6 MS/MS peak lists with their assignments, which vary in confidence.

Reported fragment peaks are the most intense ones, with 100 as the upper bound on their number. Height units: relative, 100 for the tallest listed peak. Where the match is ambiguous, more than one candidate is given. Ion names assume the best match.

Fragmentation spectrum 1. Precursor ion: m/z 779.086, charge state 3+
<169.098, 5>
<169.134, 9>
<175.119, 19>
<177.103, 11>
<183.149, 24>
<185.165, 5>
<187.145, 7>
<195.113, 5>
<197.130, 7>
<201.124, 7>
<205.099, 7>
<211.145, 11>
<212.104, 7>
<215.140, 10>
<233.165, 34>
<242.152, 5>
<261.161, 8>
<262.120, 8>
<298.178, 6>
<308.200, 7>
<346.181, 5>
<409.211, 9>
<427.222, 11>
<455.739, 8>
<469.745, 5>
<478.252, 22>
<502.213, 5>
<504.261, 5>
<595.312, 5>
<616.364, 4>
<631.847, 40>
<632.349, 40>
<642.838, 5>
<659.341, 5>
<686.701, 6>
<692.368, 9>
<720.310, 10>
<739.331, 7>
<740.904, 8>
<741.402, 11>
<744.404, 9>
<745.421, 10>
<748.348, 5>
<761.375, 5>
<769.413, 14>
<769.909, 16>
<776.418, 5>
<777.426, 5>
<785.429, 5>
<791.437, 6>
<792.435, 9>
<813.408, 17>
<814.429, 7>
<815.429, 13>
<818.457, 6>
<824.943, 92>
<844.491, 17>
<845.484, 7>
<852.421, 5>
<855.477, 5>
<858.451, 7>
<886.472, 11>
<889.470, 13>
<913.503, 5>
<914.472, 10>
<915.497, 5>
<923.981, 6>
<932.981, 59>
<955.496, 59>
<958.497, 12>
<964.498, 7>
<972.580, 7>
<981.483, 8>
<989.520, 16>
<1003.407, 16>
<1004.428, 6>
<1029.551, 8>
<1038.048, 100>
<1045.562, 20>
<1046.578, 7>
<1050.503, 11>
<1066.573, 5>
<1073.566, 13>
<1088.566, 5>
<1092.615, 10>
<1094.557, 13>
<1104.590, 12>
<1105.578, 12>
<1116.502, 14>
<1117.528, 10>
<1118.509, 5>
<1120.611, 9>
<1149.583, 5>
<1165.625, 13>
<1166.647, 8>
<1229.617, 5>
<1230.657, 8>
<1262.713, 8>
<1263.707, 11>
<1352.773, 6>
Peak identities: no ion series assigned
Best candidate: no peptide assigned

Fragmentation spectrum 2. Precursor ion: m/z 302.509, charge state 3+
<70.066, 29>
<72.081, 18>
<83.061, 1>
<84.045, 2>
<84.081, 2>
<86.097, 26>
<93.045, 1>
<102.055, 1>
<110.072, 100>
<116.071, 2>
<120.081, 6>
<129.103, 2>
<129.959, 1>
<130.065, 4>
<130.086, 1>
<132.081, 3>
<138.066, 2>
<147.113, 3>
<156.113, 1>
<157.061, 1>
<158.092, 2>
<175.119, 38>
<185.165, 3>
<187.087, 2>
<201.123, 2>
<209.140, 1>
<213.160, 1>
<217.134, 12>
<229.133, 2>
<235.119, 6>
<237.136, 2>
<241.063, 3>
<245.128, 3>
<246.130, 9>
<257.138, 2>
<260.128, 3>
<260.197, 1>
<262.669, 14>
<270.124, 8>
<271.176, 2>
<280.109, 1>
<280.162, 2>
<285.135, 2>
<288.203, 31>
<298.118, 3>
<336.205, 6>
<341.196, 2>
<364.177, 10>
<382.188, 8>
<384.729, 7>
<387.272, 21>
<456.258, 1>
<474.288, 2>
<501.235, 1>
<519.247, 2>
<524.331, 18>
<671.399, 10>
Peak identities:
| m/z | ion |
|---|---|
| 175.12 | y1 +R |
| 288.20 | y2 +I |
| 387.27 | y3 +V |
| 524.33 | y4 +H |
| 262.67 | y4(2+) |
| 671.40 | y5 +F |
| 336.21 | y5(2+) |
| 384.73 | y6(2+) +P |
| 235.12 | b2 +HP |
| 382.19 | b3 +F |
| 519.25 | b4 +H |
| 260.13 | b4(2+) |
| 158.09 | y1-NH3 |
| 271.18 | y2-NH3 |
| 364.18 | b3-H2O |
| 501.24 | b4-H2O |
| 185.17 | internal VI-CO |
| 209.14 | internal HV-CO |
| 213.16 | internal VI |
| 217.13 | internal PF-CO |
| 237.14 | internal HV |
| 245.13 | internal PF |
| 257.14 | internal FH-CO |
| 285.14 | internal FH |
| 70.07 | imm P |
| 72.08 | imm V |
| 86.10 | imm L/I |
| 110.07 | imm H |
| 120.08 | imm F |
Best candidate: HPFHVIR, probability 99%
Elemental formula: C43H64N14O8
Share of listed intensity explained: 86%
Backbone bonds with an ion: 6 of 6
Termini: one end was not made by the enzyme

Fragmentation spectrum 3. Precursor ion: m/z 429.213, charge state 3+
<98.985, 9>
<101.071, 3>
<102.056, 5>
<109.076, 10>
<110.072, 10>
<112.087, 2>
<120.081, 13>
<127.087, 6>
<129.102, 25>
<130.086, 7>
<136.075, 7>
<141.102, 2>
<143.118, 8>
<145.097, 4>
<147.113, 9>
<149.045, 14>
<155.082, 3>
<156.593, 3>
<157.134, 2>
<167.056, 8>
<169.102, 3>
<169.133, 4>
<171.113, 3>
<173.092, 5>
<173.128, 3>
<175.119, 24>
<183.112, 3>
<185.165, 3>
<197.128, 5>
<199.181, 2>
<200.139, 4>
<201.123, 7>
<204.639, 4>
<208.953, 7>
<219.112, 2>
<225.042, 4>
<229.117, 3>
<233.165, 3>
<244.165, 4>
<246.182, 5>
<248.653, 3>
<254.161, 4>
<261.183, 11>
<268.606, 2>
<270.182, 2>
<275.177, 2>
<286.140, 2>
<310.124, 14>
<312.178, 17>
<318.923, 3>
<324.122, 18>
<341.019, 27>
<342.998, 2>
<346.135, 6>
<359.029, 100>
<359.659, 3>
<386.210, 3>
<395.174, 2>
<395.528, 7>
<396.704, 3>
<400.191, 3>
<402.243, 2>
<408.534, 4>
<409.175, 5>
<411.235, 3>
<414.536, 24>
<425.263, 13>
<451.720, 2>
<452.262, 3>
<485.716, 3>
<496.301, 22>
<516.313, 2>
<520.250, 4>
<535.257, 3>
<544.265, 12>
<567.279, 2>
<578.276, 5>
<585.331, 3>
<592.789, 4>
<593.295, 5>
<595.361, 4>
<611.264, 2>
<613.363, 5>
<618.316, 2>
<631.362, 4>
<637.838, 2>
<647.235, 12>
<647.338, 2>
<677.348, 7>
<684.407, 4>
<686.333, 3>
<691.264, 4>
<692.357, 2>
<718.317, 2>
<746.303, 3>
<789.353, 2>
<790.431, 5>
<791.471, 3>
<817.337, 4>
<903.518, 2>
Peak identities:
| m/z | ion |
|---|---|
| 175.12 | y1 +R |
| 312.18 | y2 +H |
| 156.59 | y2(2+) |
| 425.26 | y3 +I |
| 496.30 | y4 +A |
| 248.65 | y4(2+) |
| 411.24 | y7(2+) +PEV |
| 544.27 | y9(2+) +VE(ca) |
| 592.79 | y10(2+) +P |
| 395.53 | y10(3+) |
| 691.26 | b6 |
| 535.26 | y9-H2O(2+) |
| 171.11 | a2 |
| 270.18 | a3 |
| 102.06 | imm E |
| 110.07 | imm H |
| 112.09 | imm R-NH3 |
| 593.30 | y10(2+) iso1 |
Best candidate: TPVEPEVAIHR plus a calcium ion in place of two protons (+37.947 Da), site not determined, probability 90%
Species: Homo sapiens

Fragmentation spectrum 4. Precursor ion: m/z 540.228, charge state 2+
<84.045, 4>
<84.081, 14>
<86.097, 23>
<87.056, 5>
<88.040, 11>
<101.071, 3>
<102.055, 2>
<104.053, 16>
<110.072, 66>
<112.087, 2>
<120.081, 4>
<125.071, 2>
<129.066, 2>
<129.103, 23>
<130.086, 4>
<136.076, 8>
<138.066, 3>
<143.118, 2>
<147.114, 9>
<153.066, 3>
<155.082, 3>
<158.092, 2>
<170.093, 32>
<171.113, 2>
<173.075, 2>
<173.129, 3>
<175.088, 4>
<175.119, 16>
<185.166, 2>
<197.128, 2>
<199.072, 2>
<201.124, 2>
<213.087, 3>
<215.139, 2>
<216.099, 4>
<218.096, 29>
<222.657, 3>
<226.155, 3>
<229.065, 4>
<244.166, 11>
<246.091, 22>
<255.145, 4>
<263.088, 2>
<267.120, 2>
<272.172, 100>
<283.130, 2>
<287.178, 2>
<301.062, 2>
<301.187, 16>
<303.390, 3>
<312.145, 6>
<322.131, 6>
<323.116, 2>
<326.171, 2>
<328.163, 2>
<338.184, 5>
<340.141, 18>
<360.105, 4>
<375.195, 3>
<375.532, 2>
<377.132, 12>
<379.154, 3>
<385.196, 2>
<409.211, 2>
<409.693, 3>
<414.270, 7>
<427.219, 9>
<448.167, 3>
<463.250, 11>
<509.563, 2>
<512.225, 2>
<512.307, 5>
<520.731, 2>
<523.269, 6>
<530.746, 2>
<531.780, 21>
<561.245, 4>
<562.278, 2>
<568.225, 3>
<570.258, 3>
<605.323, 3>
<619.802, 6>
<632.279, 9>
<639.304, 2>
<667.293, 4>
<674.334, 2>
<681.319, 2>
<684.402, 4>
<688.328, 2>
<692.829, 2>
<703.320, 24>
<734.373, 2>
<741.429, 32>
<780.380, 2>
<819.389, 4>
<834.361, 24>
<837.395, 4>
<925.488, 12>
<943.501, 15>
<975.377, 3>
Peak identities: no ion series assigned
Best candidate: unknown

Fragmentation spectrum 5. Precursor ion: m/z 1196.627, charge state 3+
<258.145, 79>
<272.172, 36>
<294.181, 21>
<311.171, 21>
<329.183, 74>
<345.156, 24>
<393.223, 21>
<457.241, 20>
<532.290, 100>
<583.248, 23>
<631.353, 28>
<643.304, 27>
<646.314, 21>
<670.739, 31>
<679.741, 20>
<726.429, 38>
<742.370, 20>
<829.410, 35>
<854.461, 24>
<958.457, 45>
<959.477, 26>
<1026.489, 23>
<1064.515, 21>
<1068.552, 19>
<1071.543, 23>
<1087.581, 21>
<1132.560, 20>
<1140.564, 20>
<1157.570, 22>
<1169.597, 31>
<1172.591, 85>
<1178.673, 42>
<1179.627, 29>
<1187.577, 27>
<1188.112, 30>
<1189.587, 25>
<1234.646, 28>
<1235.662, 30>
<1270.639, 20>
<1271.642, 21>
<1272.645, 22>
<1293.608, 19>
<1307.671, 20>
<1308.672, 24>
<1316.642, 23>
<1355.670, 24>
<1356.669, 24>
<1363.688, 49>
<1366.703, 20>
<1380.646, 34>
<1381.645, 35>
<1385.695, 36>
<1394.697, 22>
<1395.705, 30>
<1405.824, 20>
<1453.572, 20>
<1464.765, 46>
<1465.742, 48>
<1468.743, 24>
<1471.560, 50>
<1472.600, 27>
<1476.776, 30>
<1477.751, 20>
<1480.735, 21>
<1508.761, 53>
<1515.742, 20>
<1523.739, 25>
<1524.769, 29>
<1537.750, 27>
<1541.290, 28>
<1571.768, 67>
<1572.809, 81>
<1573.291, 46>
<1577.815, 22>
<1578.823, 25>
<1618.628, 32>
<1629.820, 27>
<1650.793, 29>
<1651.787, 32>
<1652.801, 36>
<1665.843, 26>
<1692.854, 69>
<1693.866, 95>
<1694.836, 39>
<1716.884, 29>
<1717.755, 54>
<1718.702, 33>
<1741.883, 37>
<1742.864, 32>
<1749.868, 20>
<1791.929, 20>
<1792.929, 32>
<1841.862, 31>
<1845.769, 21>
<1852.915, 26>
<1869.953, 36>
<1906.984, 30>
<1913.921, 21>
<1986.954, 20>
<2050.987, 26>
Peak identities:
| m/z | ion |
|---|---|
| 646.31 | y5 |
| 1064.52 | y9 |
| 1293.61 | y11 +TQ |
| 1380.65 | y12 +S |
| 1651.79 | y15 +N(deam)GV |
| 1913.92 | y17 +YV |
| 2050.99 | y18 +H |
| 1189.59 | y21(2+) +DVI |
| 1366.70 | y24(2+) +QLL |
| 1508.76 | y27(2+) +GNL |
| 1573.29 | y28(2+) +E |
| 1629.82 | y29(2+) +I |
| 258.15 | b3 +SVA |
| 329.18 | b4 +A |
| 742.37 | b8 |
| 1316.64 | y12-CH4SO |
| 1986.95 | y18-CH4SO |
| 1157.57 | y21-CH4SO(2+) |
| 1541.29 | y28-CH4SO(2+) |
| 1741.88 | y32-NH3(2+) |
| 311.17 | b4-H2O |
| 1307.67 | b13-NH3 |
| 1355.67 | b26-NH3(2+) |
| 1308.67 | b13-NH3 iso1 |
| 1381.65 | y12 iso1 |
| 1652.80 | y15 iso1 |
Best candidate: SVAAIEGNLQLLDVIHYVN(deam)GVSTQGM(ox)TLEEVNR via the M+1 peak, probability 85%
Elemental formula: C154H252N42O54S
Share of listed intensity explained: 25%
Backbone bonds with an ion: 14 of 32
Species: Homo sapiens

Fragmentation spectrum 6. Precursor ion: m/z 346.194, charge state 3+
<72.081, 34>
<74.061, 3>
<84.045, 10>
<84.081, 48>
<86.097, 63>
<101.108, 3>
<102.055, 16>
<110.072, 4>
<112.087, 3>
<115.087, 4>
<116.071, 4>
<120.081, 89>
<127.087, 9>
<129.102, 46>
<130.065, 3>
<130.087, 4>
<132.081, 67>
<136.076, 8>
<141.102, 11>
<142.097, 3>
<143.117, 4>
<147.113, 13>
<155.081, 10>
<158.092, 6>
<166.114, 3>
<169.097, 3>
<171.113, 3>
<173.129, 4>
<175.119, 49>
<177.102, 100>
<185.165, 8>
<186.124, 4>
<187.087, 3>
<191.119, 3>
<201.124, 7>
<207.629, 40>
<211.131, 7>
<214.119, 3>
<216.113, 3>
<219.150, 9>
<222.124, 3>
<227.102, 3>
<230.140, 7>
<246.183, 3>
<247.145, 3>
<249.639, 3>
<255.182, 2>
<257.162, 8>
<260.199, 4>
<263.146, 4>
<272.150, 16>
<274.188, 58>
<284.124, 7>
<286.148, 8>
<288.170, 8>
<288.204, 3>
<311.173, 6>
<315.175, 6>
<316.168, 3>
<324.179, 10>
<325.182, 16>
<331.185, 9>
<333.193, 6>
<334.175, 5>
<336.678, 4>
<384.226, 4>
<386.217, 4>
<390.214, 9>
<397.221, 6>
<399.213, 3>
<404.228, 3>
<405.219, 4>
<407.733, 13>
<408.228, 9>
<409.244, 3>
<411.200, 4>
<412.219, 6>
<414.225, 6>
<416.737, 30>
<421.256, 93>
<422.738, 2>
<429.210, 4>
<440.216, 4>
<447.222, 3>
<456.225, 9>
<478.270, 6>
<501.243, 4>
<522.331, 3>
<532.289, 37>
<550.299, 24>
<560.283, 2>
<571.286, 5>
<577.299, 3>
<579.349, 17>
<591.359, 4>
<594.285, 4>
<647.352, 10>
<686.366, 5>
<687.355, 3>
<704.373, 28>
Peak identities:
| m/z | ion |
|---|---|
| 175.12 | y1 +R |
| 274.19 | y2 +V |
| 421.26 | y3 +F |
| 211.13 | y3(2+) |
| 550.30 | y4 +E |
| 647.35 | y5 +P |
| 324.18 | y5(2+) |
| 704.37 | y6 +G |
| 416.74 | y7(2+) +K |
| 333.19 | b2 +(cam)-FK |
| 390.21 | b3 +G |
| 158.09 | y1-NH3 |
| 257.16 | y2-NH3 |
| 404.23 | y3-NH3 |
| 532.29 | y4-H2O |
| 315.18 | y5-H2O(2+) |
| 686.37 | y6-H2O |
| 407.73 | y7-H2O(2+) |
| 408.23 | y7-NH3(2+) |
| 316.17 | b2-NH3 |
| 177.10 | a1 |
| 127.09 | internal GP-CO |
| 155.08 | internal GP |
| 186.12 | internal KG |
| 219.15 | internal FV-CO |
| 227.10 | internal PE |
| 247.15 | internal FV |
| 284.12 | internal GPE |
| 412.22 | internal KGPE |
| 72.08 | imm V |
| 84.05 | imm E-H2O |
| 84.08 | imm K-NH3 |
| 101.11 | imm K |
| 102.06 | imm E |
| 112.09 | imm R-NH3 |
| 120.08 | imm F |
Best candidate: (cam)-FKGPEFVR, probability 90%
Elemental formula: C49H73N13O12
Share of listed intensity explained: 59%
Backbone bonds with an ion: 7 of 7
Species: Homo sapiens

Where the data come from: Biological source: Homo sapiens. Conditions of this sample: material: cells; extract: anti-Flag immunoprecipitation. Enzyme used for proteolysis: trypsin. Acquisition: HCD on Q Exactive HF.